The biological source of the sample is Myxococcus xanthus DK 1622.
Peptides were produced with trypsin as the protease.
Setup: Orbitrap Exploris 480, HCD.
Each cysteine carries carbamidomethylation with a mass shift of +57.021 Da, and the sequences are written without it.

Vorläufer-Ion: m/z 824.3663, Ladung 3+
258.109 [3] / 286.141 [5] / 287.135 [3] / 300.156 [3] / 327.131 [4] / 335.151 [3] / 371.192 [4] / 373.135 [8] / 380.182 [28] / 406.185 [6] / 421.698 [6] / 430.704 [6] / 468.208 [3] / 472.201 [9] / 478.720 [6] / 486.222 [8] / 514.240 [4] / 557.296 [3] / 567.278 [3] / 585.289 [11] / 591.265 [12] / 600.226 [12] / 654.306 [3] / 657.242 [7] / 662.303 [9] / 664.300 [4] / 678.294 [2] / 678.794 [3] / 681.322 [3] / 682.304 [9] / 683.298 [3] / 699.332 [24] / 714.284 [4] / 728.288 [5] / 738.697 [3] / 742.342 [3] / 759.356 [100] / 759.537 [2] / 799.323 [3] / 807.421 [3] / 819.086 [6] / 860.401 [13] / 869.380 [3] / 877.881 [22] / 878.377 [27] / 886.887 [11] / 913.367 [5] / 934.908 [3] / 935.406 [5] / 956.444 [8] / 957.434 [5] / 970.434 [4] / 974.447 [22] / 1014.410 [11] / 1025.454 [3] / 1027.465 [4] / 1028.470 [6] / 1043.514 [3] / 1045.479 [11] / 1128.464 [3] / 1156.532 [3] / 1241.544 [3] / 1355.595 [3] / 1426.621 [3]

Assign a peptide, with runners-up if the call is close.
VDAGELNPNDSADGAANTPAGQACR [99%]

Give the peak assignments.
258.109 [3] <internal AGE> / 286.141 [5] <b3> / 287.135 [3] <internal ANT> / 300.156 [3] <internal GEL> / 327.131 [4] <internal PND> / 335.151 [3] <y2> / 371.192 [4] <internal AGEL> / 373.135 [8] <internal DAGE> / 380.182 [28] <y7^2+> / 406.185 [6] <y3> / 421.698 [6] <y8-18^2+> / 430.704 [6] <y8^2+> / 468.208 [3] <n/a> / 472.201 [9] <b5> / 478.720 [6] <y9-18^2+> / 486.222 [8] <n/a> / 514.240 [4] <y10-18^2+> / 557.296 [3] <a6> / 567.278 [3] <b6-18> / 585.289 [11] <b6> / 591.265 [12] <y5> / 600.226 [12] <internal PNDSAD> / 654.306 [3] <n/a> / 657.242 [7] <n/a> / 662.303 [9] <y6> / 664.300 [4] <n/a> / 678.294 [2] <n/a> / 678.794 [3] <n/a> / 681.322 [3] <b7-18> / 682.304 [9] <b7-17> / 683.298 [3] <n/a> / 699.332 [24] <b7> / 714.284 [4] <n/a> / 728.288 [5] <n/a> / 738.697 [3] <n/a> / 742.342 [3] <y7-17> / 759.356 [100] <y7> / 759.537 [2] <n/a> / 799.323 [3] <n/a> / 807.421 [3] <n/a> / 819.086 [6] <n/a> / 860.401 [13] <y8> / 869.380 [3] <n/a> / 877.881 [22] <y18-18^2+> / 878.377 [27] <y18-17^2+> / 886.887 [11] <y18^2+> / 913.367 [5] <n/a> / 934.908 [3] <y19-18^2+> / 935.406 [5] <y19-17^2+> / 956.444 [8] <y9-18> / 957.434 [5] <y9-17> / 970.434 [4] <n/a> / 974.447 [22] <y9> / 1014.410 [11] <n/a> / 1025.454 [3] <b10> / 1027.465 [4] <y10-18> / 1028.470 [6] <y10-17> / 1043.514 [3] <n/a> / 1045.479 [11] <y10> / 1128.464 [3] <n/a> / 1156.532 [3] <y12-17> / 1241.544 [3] <n/a> / 1355.595 [3] <b14> / 1426.621 [3] <b15>